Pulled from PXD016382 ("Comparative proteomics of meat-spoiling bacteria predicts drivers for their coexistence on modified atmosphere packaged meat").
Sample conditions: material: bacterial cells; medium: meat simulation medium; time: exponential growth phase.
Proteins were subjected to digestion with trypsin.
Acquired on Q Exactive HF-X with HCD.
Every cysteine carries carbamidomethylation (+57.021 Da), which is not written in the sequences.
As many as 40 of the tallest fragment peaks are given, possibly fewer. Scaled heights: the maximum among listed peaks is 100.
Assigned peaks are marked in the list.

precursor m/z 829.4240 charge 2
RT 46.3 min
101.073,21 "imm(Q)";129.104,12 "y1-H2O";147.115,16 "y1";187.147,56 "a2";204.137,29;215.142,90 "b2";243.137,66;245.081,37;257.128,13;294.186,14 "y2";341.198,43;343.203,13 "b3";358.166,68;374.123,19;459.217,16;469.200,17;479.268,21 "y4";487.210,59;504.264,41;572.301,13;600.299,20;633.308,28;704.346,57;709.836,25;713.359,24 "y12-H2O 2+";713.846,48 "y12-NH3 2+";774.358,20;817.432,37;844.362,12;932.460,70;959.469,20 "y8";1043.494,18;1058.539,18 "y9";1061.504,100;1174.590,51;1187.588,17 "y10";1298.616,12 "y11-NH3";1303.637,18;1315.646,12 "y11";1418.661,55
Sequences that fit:
1. TIQQEVDDHIGQFK (prob. 0.99)
Mods: none; Theoretical neutral mass: 1656.8107 Da; Explained intensity: 30%; Cleavages seen: 8 of 13; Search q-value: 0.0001; Species: Brochothrix thermosphacta